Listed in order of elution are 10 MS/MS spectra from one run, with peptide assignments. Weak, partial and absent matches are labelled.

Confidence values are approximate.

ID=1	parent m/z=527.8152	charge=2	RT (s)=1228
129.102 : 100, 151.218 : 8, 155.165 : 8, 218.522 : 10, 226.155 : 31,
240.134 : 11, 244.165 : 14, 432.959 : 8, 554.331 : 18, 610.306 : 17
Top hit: KPAEEKKPK, 60%
Interpreted peaks:
y1-H2O: 129.10
b2: 226.16
y2: 244.17

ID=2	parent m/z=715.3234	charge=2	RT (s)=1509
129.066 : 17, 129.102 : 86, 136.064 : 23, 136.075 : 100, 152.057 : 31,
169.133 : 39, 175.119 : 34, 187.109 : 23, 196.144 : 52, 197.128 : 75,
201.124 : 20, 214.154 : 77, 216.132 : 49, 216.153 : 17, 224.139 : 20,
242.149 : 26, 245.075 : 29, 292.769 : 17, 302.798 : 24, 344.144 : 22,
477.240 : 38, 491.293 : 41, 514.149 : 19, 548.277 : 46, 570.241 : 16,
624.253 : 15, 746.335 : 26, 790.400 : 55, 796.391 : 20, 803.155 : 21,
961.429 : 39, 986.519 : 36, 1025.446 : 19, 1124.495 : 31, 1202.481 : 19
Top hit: QLYSQM(ox)DASNTR, 90%
PTMs: oxidation on M6; Chemical formula: C57H92N18O23S
Interpreted peaks:
Imm-Y: 136.08
y1: 175.12
a2: 214.15
b2-H2O: 224.14
b2: 242.15
y4: 477.24
y5: 548.28
y9-CH4SO: 961.43
y10-CH4SO: 1124.50

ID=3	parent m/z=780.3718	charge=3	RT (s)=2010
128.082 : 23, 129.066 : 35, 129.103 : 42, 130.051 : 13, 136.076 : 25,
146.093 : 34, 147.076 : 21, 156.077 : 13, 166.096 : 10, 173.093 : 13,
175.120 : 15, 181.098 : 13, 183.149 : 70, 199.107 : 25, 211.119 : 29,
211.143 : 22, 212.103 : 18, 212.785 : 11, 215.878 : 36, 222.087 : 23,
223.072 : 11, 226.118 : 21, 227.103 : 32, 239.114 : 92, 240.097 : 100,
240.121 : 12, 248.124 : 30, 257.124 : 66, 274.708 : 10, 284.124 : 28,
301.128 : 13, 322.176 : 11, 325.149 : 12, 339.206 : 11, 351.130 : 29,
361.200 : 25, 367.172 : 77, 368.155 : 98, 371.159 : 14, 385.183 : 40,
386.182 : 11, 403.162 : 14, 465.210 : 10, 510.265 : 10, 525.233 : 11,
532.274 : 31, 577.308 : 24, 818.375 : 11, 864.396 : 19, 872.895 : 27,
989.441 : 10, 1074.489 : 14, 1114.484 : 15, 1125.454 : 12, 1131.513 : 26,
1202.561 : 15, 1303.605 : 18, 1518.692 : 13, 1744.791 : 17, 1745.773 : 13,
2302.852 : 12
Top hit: QQQPLPEGSATAGPGRESYHTQ, 90%
PTMs: none; Chemical formula: C98H151N31O36
Interpreted peaks:
y1-H2O: 129.07
y1-NH3: 130.05
Imm-Y: 136.08
y1: 147.08
int. AT: 173.09
int. PL-CO: 183.15
int. PE-CO: 199.11
int. PL: 211.14
int. GPG: 212.10
int. QP: 226.12
int. PE: 227.10
b2-H2O: 239.11
b2-NH3: 240.10
y2: 248.12
b2: 257.12
int. PEG: 284.12
int. YH: 301.13
int. QPL: 339.21
b3-H2O: 367.17
b3-NH3: 368.16
int. PEGS: 371.16
b3: 385.18
b4-NH3: 465.21
b5-H2O: 577.31
y17 2+: 872.90
y9: 1074.49
y10-NH3: 1114.48
y10: 1131.51
y11: 1202.56
y12: 1303.61
y15: 1518.69
y17: 1744.79

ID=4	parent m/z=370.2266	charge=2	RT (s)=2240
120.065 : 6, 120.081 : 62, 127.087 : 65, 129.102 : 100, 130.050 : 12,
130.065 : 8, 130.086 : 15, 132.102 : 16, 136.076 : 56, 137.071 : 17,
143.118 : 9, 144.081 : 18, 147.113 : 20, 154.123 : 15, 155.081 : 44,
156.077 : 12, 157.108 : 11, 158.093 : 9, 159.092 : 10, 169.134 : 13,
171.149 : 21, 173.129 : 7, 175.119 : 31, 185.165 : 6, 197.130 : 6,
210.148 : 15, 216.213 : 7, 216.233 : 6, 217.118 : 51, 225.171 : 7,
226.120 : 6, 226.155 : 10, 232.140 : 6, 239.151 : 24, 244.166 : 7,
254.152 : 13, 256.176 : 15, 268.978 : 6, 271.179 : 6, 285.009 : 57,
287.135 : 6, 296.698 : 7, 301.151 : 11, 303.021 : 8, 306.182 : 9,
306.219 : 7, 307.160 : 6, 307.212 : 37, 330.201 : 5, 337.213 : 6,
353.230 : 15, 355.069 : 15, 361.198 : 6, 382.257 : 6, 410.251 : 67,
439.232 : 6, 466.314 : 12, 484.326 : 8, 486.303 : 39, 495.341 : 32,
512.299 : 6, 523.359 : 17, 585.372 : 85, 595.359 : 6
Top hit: GPVRLPT, 90%
PTMs: none; Chemical formula: C33H58N10O9
Interpreted peaks:
y1: 120.07
a2: 127.09
b2-H2O: 137.07
b2: 155.08
y2: 217.12
a3: 226.16
b3: 254.15
y3: 330.20
int. PVR: 353.23
a4: 382.26
b4: 410.25
int. PVRL: 466.31
y4: 486.30
y5: 585.37

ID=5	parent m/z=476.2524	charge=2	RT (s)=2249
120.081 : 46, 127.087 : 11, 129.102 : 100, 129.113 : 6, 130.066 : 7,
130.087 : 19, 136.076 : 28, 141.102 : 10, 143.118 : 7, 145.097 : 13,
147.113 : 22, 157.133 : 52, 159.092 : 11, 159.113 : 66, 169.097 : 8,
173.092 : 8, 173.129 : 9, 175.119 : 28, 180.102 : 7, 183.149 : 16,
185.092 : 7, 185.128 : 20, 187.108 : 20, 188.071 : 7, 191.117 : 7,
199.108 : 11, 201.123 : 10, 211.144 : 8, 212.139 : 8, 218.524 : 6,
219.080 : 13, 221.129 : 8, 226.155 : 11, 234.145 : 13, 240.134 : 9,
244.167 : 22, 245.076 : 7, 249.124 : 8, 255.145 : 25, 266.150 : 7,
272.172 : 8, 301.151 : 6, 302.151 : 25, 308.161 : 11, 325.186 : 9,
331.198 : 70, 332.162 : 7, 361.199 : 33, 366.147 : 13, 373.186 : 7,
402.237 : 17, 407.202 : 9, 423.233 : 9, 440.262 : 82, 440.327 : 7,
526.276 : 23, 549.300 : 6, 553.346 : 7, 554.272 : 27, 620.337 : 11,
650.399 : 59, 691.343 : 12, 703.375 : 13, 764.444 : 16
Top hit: AIM(ox)AFAPSK, 99%
PTMs: oxidation on M3; Chemical formula: C43H70N10O12S
Interpreted peaks:
Imm-F: 120.08
y1-H2O: 129.10
y1-NH3: 130.09
y1: 147.11
a2: 157.13
b2: 185.13
y2: 234.15
y5-H2O 2+: 266.15
y3: 331.20
b3: 332.16
int. M(ox)AF: 366.15
y4: 402.24
y5: 549.30
y6: 620.34
y7-CH4SO: 703.38

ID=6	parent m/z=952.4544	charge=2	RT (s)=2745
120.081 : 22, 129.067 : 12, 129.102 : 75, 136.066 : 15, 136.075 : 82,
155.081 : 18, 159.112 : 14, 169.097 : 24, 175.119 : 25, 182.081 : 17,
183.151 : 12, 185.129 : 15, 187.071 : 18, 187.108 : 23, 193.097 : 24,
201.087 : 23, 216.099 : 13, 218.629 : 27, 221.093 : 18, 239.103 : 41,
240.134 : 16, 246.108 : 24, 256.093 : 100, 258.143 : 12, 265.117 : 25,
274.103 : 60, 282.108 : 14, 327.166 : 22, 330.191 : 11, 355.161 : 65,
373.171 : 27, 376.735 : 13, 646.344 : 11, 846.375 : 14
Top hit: (fo)-SASVDEKTKSQLAEYGY, 40%
Interpreted peaks:
Imm-Y: 136.08
int. SV-CO: 159.11
int. SV-H2O: 169.10
y1: 182.08
int. LA: 185.13
b2: 187.07
int. SV: 187.11
int. AE: 201.09
int. SQ: 216.10
y2-H2O: 221.09
y2: 239.10
int. EK-H2O: 240.13
a3: 246.11
b3-H2O: 256.09
int. EK: 258.14
b3: 274.10
b4-H2O: 355.16
b4: 373.17
b8: 846.38

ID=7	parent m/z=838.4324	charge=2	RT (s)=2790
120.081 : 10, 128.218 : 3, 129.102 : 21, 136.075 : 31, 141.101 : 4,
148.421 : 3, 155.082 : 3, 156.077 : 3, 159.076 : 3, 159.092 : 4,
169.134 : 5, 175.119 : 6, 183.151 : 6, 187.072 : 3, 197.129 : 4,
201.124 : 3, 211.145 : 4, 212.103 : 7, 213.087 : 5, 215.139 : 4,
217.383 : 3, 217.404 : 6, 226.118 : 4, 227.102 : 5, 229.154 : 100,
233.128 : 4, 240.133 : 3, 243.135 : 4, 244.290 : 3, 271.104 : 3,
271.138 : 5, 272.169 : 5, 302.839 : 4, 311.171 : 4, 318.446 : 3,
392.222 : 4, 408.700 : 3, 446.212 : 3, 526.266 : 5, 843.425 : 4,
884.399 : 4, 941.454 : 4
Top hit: VPNSQKTGEIETYPL, 65%
Interpreted peaks:
Imm-Y: 136.08
int. TG: 159.08
a2: 169.13
int. GE: 187.07
b2: 197.13
y2-H2O: 211.15
int. PN: 212.10
int. EI-CO: 215.14
y2: 229.15
int. EI: 243.14
b3: 311.17
y3: 392.22
b5: 526.27
b9: 941.45

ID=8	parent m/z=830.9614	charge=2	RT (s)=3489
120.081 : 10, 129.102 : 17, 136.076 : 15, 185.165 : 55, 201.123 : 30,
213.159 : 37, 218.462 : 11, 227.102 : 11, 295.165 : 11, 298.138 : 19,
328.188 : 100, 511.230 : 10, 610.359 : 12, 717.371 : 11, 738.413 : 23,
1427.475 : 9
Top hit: IVDIPEAKALGASTLY, 75%
Interpreted peaks:
Imm-Y: 136.08
a2: 185.17
b2: 213.16
int. PE: 227.10
y2: 295.17
int. PEA: 298.14
b3: 328.19
int. PEAKAL: 610.36
b7: 738.41

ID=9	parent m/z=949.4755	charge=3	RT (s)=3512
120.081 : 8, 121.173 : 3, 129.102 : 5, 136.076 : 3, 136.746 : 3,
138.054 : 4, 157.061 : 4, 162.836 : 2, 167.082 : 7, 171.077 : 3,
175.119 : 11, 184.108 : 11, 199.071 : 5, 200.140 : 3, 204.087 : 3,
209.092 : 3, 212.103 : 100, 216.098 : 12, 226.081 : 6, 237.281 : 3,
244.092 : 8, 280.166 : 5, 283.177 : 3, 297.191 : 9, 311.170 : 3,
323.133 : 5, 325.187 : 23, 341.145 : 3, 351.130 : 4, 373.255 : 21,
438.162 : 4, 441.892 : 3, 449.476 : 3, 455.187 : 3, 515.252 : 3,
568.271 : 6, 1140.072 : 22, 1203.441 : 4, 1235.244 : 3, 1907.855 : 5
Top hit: NEPNIPGGVSEAGLRDYYNQIADVVR, 90%
PTMs: none; Chemical formula: C123H192N36O42
Interpreted peaks:
Imm-Y: 136.08
y1: 175.12
int. PGG: 212.10
a2: 216.10
b2-H2O: 226.08
b2: 244.09
y5 2+: 280.17
int. PGGV: 311.17
b3-H2O: 323.13
int. PNI: 325.19
b3: 341.15
y3: 373.26
b4-NH3: 438.16
b4: 455.19
b5: 568.27
y21 2+: 1140.07

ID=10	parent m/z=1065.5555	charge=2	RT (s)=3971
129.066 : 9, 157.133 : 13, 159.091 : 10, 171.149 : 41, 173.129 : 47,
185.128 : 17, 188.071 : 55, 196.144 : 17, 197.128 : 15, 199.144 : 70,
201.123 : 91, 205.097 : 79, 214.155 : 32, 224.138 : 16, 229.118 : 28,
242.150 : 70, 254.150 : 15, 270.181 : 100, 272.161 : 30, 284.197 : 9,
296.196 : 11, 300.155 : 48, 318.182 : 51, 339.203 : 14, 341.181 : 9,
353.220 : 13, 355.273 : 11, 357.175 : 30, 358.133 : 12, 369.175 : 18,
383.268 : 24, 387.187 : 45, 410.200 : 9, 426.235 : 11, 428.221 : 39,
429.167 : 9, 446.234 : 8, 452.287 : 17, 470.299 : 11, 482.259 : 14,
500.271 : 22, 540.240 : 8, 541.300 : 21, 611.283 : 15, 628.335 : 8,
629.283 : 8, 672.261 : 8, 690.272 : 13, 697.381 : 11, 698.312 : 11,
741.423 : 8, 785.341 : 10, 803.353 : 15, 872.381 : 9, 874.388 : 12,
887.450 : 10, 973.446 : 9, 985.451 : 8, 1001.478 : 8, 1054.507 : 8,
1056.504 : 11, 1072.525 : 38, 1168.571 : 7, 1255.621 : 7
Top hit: VVALSSSAGDNAISIADLQIW, 99%
PTMs: none; Chemical formula: C94H152N24O32
Interpreted peaks:
Imm-W: 159.09
a2: 171.15
b2: 199.14
y1: 205.10
int. ALS-H2O: 254.15
b3: 270.18
int. ALS: 272.16
int. VAL: 284.20
int. IAD: 300.16
y2: 318.18
a4: 355.27
int. DLQ: 357.18
int. AGDN: 358.13
b4: 383.27
int. SIAD: 387.19
y3: 446.23
b5-H2O: 452.29
b5: 470.30
b8-H2O: 697.38
b10: 887.45
b11: 1001.48
b12-H2O: 1054.51
b12: 1072.53
b13-NH3: 1168.57
b14-NH3: 1255.62

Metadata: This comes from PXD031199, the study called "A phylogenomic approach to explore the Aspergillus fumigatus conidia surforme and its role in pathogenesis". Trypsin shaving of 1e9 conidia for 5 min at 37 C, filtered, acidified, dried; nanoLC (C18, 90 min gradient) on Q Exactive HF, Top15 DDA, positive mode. Conditions of this sample: material: conidial surface peptides (trypsin shaving); medium: potato dextrose agar. Proteolysis was carried out with trypsin. The mass spectrometer was Q Exactive HF.